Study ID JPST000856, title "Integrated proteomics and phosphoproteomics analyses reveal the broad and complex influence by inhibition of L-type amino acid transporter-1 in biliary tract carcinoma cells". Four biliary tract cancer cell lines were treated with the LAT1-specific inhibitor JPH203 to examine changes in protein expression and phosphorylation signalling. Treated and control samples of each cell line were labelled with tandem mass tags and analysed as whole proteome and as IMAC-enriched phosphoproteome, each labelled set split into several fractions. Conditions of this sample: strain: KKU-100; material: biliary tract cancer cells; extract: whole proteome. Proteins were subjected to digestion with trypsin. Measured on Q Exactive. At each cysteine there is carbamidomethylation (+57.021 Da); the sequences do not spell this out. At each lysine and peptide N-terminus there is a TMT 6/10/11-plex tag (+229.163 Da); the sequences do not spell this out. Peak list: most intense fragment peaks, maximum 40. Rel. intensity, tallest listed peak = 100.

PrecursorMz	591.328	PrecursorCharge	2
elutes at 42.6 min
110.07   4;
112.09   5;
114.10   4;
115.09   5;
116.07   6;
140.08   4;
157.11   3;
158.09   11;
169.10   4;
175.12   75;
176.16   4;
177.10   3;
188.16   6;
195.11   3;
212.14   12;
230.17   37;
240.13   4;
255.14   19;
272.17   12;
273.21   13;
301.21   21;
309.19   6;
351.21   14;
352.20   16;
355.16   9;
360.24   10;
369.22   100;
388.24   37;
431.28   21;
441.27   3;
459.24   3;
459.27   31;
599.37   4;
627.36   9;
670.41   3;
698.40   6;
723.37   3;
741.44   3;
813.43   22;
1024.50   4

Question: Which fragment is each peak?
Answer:
175.12	y1
272.17	y2
369.22	y3
723.37	y7
301.21	b1
388.24	b2
459.27	b3
627.36	b5
698.40	b6
813.43	b7
157.11	y1-H2O
158.09	y1-NH3
255.14	y2-NH3
351.21	y3-H2O
352.20	y3-NH3
441.27	b3-H2O
273.21	a1
360.24	a2
431.28	a3
599.37	a5
670.41	a6
169.10	int AP
195.11	int PP
240.13	int APA
355.16	int PAAD
112.09	Imm-R-NH3
230.17	tag ion

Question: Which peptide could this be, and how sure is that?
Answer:
#1 ASAPAADPPR, 0.99

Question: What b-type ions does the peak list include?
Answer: b1, b2, b3, b5, b6 and b7.

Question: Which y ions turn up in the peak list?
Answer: y1, y2, y3 and y7.

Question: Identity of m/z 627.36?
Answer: m/z 627.36 is due to b5, that is, the first 5 residues (ASAPA), charge 1+.